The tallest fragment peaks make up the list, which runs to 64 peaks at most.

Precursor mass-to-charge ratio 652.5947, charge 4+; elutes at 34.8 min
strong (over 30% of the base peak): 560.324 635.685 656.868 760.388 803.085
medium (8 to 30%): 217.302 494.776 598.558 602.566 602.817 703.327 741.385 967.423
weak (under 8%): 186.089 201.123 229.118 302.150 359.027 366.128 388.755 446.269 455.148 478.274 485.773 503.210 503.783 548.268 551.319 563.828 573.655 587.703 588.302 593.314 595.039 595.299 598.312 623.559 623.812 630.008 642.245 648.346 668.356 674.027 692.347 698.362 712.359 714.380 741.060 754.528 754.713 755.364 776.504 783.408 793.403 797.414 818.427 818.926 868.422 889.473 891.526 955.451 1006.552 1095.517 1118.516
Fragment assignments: 302.150 -> y2; 656.868 -> y10²⁺; 714.380 -> y11²⁺; 818.427 -> y13²⁺; 635.685 -> y15³⁺; 674.027 -> y16³⁺; 741.385 -> y18³⁺; 760.388 -> y19³⁺; 803.085 -> y20³⁺; 602.566 -> y20⁴⁺; 201.123 -> b2; 588.302 -> b6; 703.327 -> b7; 229.118 -> DI internal; 602.817 -> y20⁴⁺+i; 818.926 -> y13²⁺+i
Likeliest peptide: SLKGSDDIRAHDSPKIRSWRPW (fairly confident, 90%)
PTMs: none
Chemical formula: C115H179N37O33
Theoretical neutral mass: 2606.3466 Da
Error: +1.2 ppm
Share of listed intensity explained: 46%
Protein match: Myofilin (HERILL_LOCUS15006, A0A7R8V4S6)
Residues: 28-49
Organism: Hermetia illucens
Observed mass: 2606.350 Da
Residues whose order the peaks leave open: S1-L2, S5-D6, I8-R9, A10-H11, S13-R20, P21-W22

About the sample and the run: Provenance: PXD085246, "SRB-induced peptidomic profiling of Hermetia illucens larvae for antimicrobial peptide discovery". Sample source (organism): Hermetia illucens. The sample: material: whole larvae; time: fifth-instar larvae, 24 h after challenge; treatment: untreated control; extract: 8 M urea lysate, ultrafiltration filtrate (peptides). The workflow contained no protease digestion step. Mass spectrometer: Q Exactive HF-X. Fragmentation method: HCD.